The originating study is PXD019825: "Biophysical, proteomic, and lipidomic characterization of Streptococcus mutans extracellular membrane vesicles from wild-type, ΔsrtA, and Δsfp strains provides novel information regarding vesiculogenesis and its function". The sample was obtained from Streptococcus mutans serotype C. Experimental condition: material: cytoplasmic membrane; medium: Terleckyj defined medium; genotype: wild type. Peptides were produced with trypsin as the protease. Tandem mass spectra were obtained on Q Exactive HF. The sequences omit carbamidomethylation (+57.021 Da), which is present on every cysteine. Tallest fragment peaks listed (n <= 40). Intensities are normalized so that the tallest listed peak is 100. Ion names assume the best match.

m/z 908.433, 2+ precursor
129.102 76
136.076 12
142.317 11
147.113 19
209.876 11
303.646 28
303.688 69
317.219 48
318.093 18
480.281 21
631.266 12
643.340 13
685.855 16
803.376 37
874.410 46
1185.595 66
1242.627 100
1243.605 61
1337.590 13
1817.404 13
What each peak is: {"y1": 147.113, "y3": 317.219, "y4": 480.281, "y5": 643.340, "y6": 803.376, "y7": 874.410, "y10": 1185.595, "y11": 1242.627, "y12^2": 685.855, "b7": 631.266, "y1-H2O": 129.102, "int(SDD)": 318.093, "imm. Y": 136.076}
Candidate peptides:
- GASDDKGPTIACYYGLK (prob. 99%)
Chemical formula: C79H122N20O27S | Calculated monoisotopic mass: 1814.8509 Da | Bond coverage: 9 of 16 | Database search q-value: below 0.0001 | Taxon: Streptococcus mutans | Precursor neutral mass: 1814.851 Da | Order not fixed by the main ion series: G1-D5, P8-I10, G15-L16